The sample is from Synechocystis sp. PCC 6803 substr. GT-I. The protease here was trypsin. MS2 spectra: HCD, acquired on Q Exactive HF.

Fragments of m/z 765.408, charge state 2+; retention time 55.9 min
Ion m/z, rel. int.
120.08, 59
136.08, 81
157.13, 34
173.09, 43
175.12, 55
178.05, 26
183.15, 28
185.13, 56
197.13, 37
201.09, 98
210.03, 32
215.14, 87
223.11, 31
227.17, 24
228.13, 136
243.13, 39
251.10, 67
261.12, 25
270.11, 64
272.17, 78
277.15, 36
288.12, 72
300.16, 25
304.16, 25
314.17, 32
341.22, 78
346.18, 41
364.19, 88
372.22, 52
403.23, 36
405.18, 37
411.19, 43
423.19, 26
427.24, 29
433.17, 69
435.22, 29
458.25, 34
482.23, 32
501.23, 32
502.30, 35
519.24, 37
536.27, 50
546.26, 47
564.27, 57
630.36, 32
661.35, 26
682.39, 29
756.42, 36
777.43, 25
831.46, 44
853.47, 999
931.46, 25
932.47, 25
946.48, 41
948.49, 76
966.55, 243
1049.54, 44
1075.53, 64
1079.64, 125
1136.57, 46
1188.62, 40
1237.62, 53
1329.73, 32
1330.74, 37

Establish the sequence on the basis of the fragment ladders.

Precursor (2+) at m/z 765.408: neutral mass 1528.801 Da.

The y ladder begins at 19.018 (water plus a proton) and is read from the C-terminus:
y1 175.12: +156.10 = R
y2 272.17: +97.05 = P
y3 458.25: +186.08 = W
y ion 756.42: +298.17 = a gap, not read here
y ion 853.47: +97.05 = P
y ion 966.55: +113.08 = L/I
y ion 1079.64: +113.09 = L/I
y ion 1329.73: +250.09 = possibly S + Y
The last y ion falls 200.08 short of MH+, which corresponds to possibly A + E

Series: b; read from: N-terminus; start: a proton (1.007):
b2 201.09: +200.08 = possibly A + E
b3 288.12: +87.03 = S
b5 564.27: +276.15 = possibly L/I + Y

From b 288.12, y 1079.64 and the neutral mass: 163.06 = Y

Reading, N- to C-terminus: {200.08}SYLLP{298.17}WPR (unresolved stretches are given as masses). L is written for L/I.

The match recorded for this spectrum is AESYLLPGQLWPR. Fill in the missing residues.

Gap 200.08 -> AE (200.080)
Gap 298.17 -> GQL (298.164)
Its calculated mass is 1528.804 Da, and the precursor gives 1528.801.

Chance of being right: 0.99
Fragment matches:
853.47	y7
966.55	y8
1079.64	y9
201.09	b2
364.19	SYL internal
136.08	imm Y
272.17	y2
288.12	b3
433.17	b4-H2O
251.10	SY internal
270.11	b3-H2O
564.27	b5
175.12	y1
536.27	a5
546.26	b5-H2O
173.09	a2
346.18	SYL-H2O internal
1330.74	y11 iso1
756.42	y6
277.15	YL internal
458.25	y3
1329.73	y11
223.11	SY-CO internal
427.24	y7(2+)
227.17	LL internal